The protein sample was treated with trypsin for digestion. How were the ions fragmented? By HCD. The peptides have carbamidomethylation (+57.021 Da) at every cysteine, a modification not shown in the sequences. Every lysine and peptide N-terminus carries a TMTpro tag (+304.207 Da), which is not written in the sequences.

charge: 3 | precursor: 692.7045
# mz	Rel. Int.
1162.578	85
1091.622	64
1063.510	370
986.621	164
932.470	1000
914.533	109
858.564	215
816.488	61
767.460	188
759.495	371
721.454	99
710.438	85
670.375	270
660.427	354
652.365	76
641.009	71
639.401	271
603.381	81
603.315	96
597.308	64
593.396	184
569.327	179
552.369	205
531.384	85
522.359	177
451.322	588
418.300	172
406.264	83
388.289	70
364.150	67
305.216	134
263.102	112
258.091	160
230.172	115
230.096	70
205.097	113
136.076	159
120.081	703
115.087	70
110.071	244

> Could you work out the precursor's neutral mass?
Neutral mass: 2075.092 Da; formula: (m/z − 1.00728) × 3.

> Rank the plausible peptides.
TYTFDMVFGASTK (0.99)

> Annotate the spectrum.
120.081 immonium F
136.076 immonium Y
205.097 internal FG
263.102 internal FD
305.216 tag ion
364.150 internal TFD
406.264 b1
451.322 y1
552.369 y2
569.327 b2
639.401 y3
652.365 b3-H2O
670.375 b3
710.438 y4
767.460 y5
914.533 y6
932.470 b5
1063.510 b6
1162.578 b7

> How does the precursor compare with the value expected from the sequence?
By calculation the m/z is 692.7038, which means an error of +1.1 ppm.